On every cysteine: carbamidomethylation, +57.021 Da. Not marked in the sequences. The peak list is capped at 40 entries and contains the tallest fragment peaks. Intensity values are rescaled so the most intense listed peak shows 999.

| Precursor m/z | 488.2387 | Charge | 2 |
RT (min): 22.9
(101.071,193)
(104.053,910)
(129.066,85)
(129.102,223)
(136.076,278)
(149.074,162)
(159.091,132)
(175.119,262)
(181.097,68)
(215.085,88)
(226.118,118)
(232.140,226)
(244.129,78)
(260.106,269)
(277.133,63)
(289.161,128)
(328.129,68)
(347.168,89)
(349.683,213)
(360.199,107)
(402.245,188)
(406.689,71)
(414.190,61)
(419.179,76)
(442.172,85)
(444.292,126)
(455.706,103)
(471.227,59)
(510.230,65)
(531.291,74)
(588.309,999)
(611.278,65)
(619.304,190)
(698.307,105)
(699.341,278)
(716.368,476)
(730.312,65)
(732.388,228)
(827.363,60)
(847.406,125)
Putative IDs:
1) GAMQGEINR, probability 99%
Theoretical neutral mass: 974.4604 Da
Error: +2.5 ppm
Share of listed intensity explained: 58%
Backbone bonds with an ion: 7 of 8
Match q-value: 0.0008
Observed mass: 974.463 Da
Assignments:
| m/z | ion |
|---|---|
| 101.071 | a_2 |
| 104.053 | M immonium |
| 129.066 | b_2 |
| 175.119 | y_1 |
| 260.106 | b_3 |
| 289.161 | y_2 |
| 349.683 | y_6-H2O(2+) |
| 402.245 | y_3 |
| 531.291 | y_4 |
| 588.309 | y_5 |
| 699.341 | y_6-NH3 |
| 716.368 | y_6 |
| 847.406 | y_7 |

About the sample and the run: The origin of the sample is Marchantia polymorpha. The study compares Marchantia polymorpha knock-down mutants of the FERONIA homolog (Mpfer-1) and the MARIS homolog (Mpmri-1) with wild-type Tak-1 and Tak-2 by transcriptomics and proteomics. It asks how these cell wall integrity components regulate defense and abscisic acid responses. Conditions of this sample: run type: fraction series; material: thallus with rhizoids; pooled conditions: Tak-1, Tak-2, Mpfer-1, Mpmri-1; extract: strong cation exchange fractionation; fraction: SCX fraction 6. Digestion enzyme: trypsin. Tandem mass spectra were obtained on Q Exactive Plus by means of HCD fragmentation.